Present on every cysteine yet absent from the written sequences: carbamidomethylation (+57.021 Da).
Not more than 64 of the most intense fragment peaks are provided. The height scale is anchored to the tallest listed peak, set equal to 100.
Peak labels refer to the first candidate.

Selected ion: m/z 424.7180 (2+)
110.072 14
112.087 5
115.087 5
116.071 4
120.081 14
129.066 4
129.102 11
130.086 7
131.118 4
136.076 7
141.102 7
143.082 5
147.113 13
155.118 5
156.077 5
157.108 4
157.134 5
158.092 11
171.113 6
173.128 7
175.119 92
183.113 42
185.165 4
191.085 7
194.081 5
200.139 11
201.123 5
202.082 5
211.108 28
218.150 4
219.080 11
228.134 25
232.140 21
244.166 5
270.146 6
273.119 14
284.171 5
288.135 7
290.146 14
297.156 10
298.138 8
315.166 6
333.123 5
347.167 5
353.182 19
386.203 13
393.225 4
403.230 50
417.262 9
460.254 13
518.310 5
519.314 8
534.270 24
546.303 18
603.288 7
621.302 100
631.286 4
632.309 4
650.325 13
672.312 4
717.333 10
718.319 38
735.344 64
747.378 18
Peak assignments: 175.119 = y1 +R; 290.146 = y2 +D; 403.230 = y3 +L; 534.270 = y4 +M; 621.302 = y5 +S; 735.344 = y6 +N; 228.134 = b2 +LN; 315.166 = b3 +S; 157.108 = y1-H2O; 158.092 = y1-NH3; 273.119 = y2-NH3; 386.203 = y3-NH3; 603.288 = y5-H2O; 717.333 = y6-H2O; 718.319 = y6-NH3; 211.108 = b2-NH3; 297.156 = b3-H2O; 298.138 = b3-NH3; 200.139 = a2; 191.085 = SM-CO internal; 202.082 = NS internal; 219.080 = SM internal; 333.123 = NSM internal; 112.087 = immonium R-NH3
Ranking:
#1 LNSMLDR, probability 99%
Modifications: none | Chemical formula: C34H61N11O12S | Theoretical neutral mass: 847.4222 Da | Precursor error: -0.9 ppm | Bond coverage: 6 of 6 | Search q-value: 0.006 | Observed mass: 847.421 Da | Order not shown by the fragments: none

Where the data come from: The study's record names Spodoptera frugiperda and Trichoplusia ni. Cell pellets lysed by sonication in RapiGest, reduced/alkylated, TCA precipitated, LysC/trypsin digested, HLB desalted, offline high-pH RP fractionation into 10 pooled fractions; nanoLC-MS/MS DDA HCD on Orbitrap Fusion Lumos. Sample details: strain: Sf21; material: cells; extract: tryptic peptides, high pH reversed-phase prefractionated; method: MaxQuant Andromeda peak list, HCD FTMS. The proteins had been digested by trypsin. These are deconvoluted peaks, so an ion of higher charge, the precursor included, can appear at its 1+ m/z.